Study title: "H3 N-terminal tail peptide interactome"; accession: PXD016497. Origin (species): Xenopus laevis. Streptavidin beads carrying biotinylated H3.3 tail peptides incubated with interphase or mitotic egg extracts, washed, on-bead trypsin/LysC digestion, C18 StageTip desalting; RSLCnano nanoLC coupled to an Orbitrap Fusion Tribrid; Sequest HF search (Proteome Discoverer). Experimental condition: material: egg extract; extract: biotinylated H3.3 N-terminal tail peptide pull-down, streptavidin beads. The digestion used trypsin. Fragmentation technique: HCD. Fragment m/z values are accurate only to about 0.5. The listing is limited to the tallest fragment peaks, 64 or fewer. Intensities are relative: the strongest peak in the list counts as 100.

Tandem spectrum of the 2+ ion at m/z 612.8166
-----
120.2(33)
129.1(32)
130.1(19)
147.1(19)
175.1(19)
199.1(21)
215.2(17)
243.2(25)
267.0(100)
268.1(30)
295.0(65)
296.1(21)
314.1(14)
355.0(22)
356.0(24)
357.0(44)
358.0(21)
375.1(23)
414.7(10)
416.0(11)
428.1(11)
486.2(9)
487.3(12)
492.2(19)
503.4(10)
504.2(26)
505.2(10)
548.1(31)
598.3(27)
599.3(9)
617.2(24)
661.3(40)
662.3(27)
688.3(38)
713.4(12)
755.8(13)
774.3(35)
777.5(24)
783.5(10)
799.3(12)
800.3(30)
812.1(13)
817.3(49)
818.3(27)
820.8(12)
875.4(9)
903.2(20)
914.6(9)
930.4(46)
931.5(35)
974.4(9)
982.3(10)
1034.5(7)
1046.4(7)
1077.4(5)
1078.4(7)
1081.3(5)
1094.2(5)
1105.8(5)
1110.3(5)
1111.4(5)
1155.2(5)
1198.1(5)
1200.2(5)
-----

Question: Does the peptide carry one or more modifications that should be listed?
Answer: No, none.

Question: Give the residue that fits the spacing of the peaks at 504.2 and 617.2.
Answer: gap=113.0; residue=leucine or isoleucine (L/I); residue mass=113.1

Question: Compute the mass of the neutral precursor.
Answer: Multiplying (m/z − 1.00728) by 2 gives a neutral mass of 1223.619 Da.

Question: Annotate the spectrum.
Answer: [(147.1, "y1 +K"), (375.1, "y3 +NN"), (504.2, "y4 +E"), (617.2, "y5 +I"), (688.3, "y6 +A"), (817.3, "y7 +E"), (930.4, "y8 +L"), (1077.4, "y9 +F"), (295.0, "b2 +FF"), (1078.4, "b9"), (129.1, "y1-H2O"), (243.2, "y2-H2O"), (486.2, "y4-H2O"), (799.3, "y7-H2O"), (800.3, "y7-NH3"), (267.0, "a2"), (505.2, "y4 M+1"), (818.3, "y7 M+1"), (931.5, "y8 M+1")]

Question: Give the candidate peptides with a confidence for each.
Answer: FFLEAIENNK [high, 99%]

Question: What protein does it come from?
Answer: Zinc finger CCCH domain-containing protein 15 (zc3h15, Q6DD06), residues 183 to 192 (other genes whose proteins hold it: 2).